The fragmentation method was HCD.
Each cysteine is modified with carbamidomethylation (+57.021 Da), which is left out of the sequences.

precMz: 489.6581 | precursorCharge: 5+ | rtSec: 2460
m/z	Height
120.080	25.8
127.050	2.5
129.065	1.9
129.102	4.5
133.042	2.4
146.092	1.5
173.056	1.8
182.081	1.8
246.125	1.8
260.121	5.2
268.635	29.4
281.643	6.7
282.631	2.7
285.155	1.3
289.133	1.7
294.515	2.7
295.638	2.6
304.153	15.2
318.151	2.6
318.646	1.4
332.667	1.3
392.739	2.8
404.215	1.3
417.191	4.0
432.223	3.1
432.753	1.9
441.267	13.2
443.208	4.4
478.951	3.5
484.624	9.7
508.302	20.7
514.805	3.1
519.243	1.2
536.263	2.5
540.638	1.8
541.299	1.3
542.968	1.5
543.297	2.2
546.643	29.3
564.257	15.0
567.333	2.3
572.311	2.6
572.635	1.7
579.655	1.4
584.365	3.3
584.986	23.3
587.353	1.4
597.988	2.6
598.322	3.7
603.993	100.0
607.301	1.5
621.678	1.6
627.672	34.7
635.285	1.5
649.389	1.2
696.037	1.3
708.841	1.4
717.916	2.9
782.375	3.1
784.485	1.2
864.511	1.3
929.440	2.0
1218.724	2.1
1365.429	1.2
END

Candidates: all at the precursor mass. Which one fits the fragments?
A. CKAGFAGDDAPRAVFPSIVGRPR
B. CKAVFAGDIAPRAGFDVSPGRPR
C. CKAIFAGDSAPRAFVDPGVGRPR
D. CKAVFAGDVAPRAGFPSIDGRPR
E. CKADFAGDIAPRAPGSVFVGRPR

Candidate A: CKAGFAGDDAPRAVFPSIVGRPR.

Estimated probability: 99%
Peak identities: imm F = 120.080, internal AG = 129.065, a1 = 133.042, internal GD = 173.056, b5²⁺ = 282.631, b2 = 289.133, y8³⁺ = 294.515, b6²⁺ = 318.151, y7²⁺ = 392.739, b4 = 417.191, y8-NH3²⁺ = 432.753, y8²⁺ = 441.267, y13³⁺ = 484.624, y14³⁺ = 508.302, y9²⁺ = 514.805, a5 = 536.263, y15³⁺ = 546.643, b5 = 564.257, y5-NH3 = 567.333, y5 = 584.365, y16³⁺ = 584.986, y17³⁺ = 603.993, a6 = 607.301, y18³⁺ = 627.672, b6 = 635.285, b14²⁺ = 708.841, y13-NH3²⁺ = 717.916, b15²⁺ = 782.375, y7 = 784.485, y8-NH3 = 864.511